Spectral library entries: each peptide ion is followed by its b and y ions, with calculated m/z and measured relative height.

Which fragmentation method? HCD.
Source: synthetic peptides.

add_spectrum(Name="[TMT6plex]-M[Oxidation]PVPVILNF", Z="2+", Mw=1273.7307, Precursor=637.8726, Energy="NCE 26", ions={
    882.53: (100, "b6+"),
    769.45: (90, "b5+"),
    995.62: (44, "b7+"),
    573.33: (32, "b3+"),
    280.13: (22, "y2+"),
    393.21: (6, "y3+"),
    377.21: (5, "b1+"),
    166.09: (3, "y1+"),
    702.42: (3, "y6+"),
    506.30: (2, "y4+"),
    1109.66: (2, "b8+")
})

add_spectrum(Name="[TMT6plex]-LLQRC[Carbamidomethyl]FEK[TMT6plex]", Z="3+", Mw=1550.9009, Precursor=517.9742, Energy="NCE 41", ions={
    456.34: (100, "b2+"),
    343.25: (83, "b1+"),
    505.32: (83, "y2+"),
    376.28: (76, "y1+"),
    652.39: (69, "y3+"),
    812.42: (60, "y4+"),
    584.40: (48, "b3+"),
    605.33: (27, "y7++"),
    370.75: (25, "b4++"),
    548.79: (12, "y6++"),
    588.82: (12, "b7++"),
    484.76: (6, "y5++")
})

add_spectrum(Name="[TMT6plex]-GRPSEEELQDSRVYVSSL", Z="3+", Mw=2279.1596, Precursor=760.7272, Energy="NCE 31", ions={
    685.84: (100, "b10++"),
    910.50: (48, "y8+"),
    507.76: (14, "b7++"),
    988.01: (14, "b15++"),
    219.13: (12, "y2+"),
    443.24: (10, "b6++"),
    564.30: (10, "b8++"),
    628.33: (10, "b9++"),
    1031.52: (10, "b16++"),
    938.47: (7, "b14++"),
    1025.53: (7, "y9+"),
    1153.58: (7, "y10+"),
    132.10: (5, "y1+"),
    306.17: (5, "y3+"),
    378.71: (5, "b5++"),
    729.36: (5, "b11++"),
    807.41: (5, "b12++"),
    1014.51: (5, "b7+"),
    1075.04: (5, "b17++"),
    1266.67: (5, "y11+"),
    856.94: (2, "b13++"),
    997.49: (2, "y17++"),
    1395.71: (2, "y12+")
})

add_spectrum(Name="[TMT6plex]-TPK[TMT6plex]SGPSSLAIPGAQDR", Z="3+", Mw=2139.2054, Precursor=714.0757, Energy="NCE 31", ions={
    749.46: (100, "b11++"),
    692.91: (83, "b10++"),
    643.32: (67, "y6+"),
    905.50: (67, "y16++"),
    175.12: (33, "y1+"),
    657.40: (33, "b9++"),
    331.22: (17, "b1+"),
    600.85: (17, "b8++"),
    827.44: (17, "y8+"),
    983.55: (17, "b16++")
})

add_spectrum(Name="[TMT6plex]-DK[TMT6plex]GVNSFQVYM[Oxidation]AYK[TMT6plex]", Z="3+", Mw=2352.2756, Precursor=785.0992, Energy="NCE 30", ions={
    667.88: (100, "b8++"),
    717.41: (47, "b9++"),
    610.38: (33, "y3+"),
    539.34: (27, "y2+"),
    603.85: (26, "b7++"),
    376.28: (24, "y1+"),
    530.31: (20, "b6++"),
    798.94: (14, "b10++"),
    486.80: (11, "b5++"),
    920.47: (11, "y5+"),
    757.41: (10, "y4+"),
    345.20: (9, "b1+"),
    429.78: (5, "b4++"),
    872.46: (4, "b11++"),
    1019.54: (3, "y6+"),
    1059.62: (3, "b6+"),
    1206.69: (3, "b7+"),
    1334.75: (3, "b8+"),
    351.73: (2, "b2++"),
    379.21: (2, "y4++"),
    380.24: (2, "b3++"),
    460.74: (2, "y5++"),
    907.98: (2, "b12++"),
    972.59: (2, "b5+"),
    1433.82: (2, "b9+"),
    1147.60: (1, "y7+")
})

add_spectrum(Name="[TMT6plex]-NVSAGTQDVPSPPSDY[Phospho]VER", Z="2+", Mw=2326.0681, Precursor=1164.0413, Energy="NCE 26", ions={
    1101.57: (100, "b9+"),
    1226.51: (97, "y10+"),
    1002.51: (89, "b8+"),
    1042.42: (76, "y8+"),
    1325.58: (53, "y11+"),
    1285.66: (48, "b11+"),
    646.26: (29, "y4+"),
    443.28: (19, "b2+"),
    601.35: (17, "b4+"),
    175.12: (16, "y1+"),
    344.21: (13, "b1+"),
    530.31: (13, "b3+"),
    887.48: (11, "b7+"),
    1129.46: (11, "y9+"),
    759.42: (10, "b6+"),
    1440.60: (9, "y12+"),
    1681.82: (8, "b15+"),
    658.37: (7, "b5+"),
    945.37: (6, "y7+"),
    1884.80: (6, "y17+"),
    1566.80: (5, "b14+"),
    1726.73: (5, "y15+")
})

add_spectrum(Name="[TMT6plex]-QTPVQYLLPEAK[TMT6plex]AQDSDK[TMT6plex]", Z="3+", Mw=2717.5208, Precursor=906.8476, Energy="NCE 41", ions={
    358.23: (100, "b1+"),
    376.28: (91, "y1+"),
    459.28: (75, "b2+"),
    655.40: (49, "b4+"),
    783.46: (49, "b5+"),
    578.33: (43, "y3+"),
    946.52: (32, "b6+"),
    773.93: (27, "y10++"),
    892.46: (20, "y6+"),
    1059.60: (20, "b7+"),
    660.88: (16, "y8++"),
    693.36: (10, "y4+"),
    821.42: (8, "y5+"),
    1546.85: (8, "y10+"),
    830.47: (7, "y11++"),
    1172.69: (7, "b8+"),
    491.30: (6, "y2+"),
    625.36: (6, "y7++"),
    556.33: (5, "b3+"),
    968.54: (5, "y13++")
})

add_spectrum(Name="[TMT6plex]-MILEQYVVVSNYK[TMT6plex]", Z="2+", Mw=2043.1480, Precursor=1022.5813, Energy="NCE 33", ions={
    474.29: (100, "b2+"),
    361.21: (88, "b1+"),
    740.41: (86, "y4+"),
    376.28: (75, "y1+"),
    716.42: (70, "b4+"),
    844.48: (70, "b5+"),
    1007.54: (66, "b6+"),
    938.55: (61, "y6+"),
    839.48: (58, "y5+"),
    587.38: (56, "b3+"),
    1106.61: (54, "b7+"),
    1205.68: (39, "b8+"),
    653.38: (38, "y3+"),
    539.34: (37, "y2+"),
    1037.62: (32, "y7+"),
    1200.68: (25, "y8+"),
    1304.75: (25, "b9+"),
    1328.74: (22, "y9+"),
    1457.78: (17, "y10+"),
    1570.87: (16, "y11+"),
    1683.95: (7, "y12+"),
    1668.89: (5, "b12+")
})

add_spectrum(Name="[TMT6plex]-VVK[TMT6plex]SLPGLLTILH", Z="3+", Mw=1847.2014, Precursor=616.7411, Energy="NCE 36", ions={
    156.08: (100, "y1+"),
    733.99: (58, "b10++"),
    626.92: (56, "b8++"),
    683.47: (46, "b9++"),
    493.34: (32, "b5++"),
    269.16: (29, "y2+"),
    570.38: (28, "b7++"),
    436.80: (7, "b4++"),
    790.53: (6, "b11++"),
    985.68: (5, "b5+"),
    329.24: (4, "b1+"),
    382.24: (3, "y3+"),
    393.29: (3, "b3++"),
    847.07: (3, "b12++"),
    428.31: (2, "b2+"),
    483.29: (2, "y4+"),
    541.87: (1, "b6++"),
    863.53: (1, "y8+"),
    872.60: (1, "b4+")
})

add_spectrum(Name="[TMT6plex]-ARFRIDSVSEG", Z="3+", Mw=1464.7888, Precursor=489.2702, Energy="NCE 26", ions={
    494.80: (100, "b6++"),
    631.36: (72, "b9++"),
    695.89: (49, "b10++"),
    587.85: (47, "b8++"),
    538.31: (26, "b7++"),
    292.11: (15, "y3+"),
    478.21: (8, "y5+"),
    205.08: (6, "y2+")
})

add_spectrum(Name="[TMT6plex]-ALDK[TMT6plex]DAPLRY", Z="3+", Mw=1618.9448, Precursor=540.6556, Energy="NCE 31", ions={
    501.31: (100, "b5++"),
    536.82: (52, "b6++"),
    619.36: (51, "y5+"),
    546.32: (31, "y7++"),
    529.32: (20, "b3+"),
    641.89: (19, "b8++"),
    660.38: (8, "y9++"),
    548.32: (5, "y4+"),
    585.35: (5, "b7++"),
    301.21: (4, "b1+"),
    182.08: (3, "y1+"),
    443.79: (3, "b4++"),
    603.84: (3, "y8++"),
    414.29: (2, "b2+"),
    338.18: (1, "y2+")
})

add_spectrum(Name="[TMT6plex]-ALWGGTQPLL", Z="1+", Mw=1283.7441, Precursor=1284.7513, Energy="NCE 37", ions={
    414.29: (100, "b2+"),
    301.21: (89, "b1+"),
    600.37: (33, "b3+"),
    714.41: (29, "b5+"),
    815.46: (27, "b6+"),
    657.39: (26, "b4+"),
    943.52: (21, "b7+"),
    342.24: (10, "y3+"),
    245.19: (5, "y2+"),
    1153.66: (2, "b9+")
})

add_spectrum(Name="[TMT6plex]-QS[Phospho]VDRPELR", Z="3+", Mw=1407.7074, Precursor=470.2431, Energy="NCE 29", ions={
    335.70: (100, "y5++"),
    288.20: (98, "y2+"),
    514.30: (63, "y4+"),
    442.75: (62, "y7++"),
    175.12: (41, "y1+"),
    448.22: (33, "b5++"),
    561.26: (31, "b7++"),
    393.22: (14, "y6++"),
    257.65: (13, "y4++"),
    358.23: (10, "b1+"),
    617.81: (8, "b8++"),
    417.25: (5, "y3+"),
    739.32: (4, "b4+"),
    525.23: (3, "b2+")
})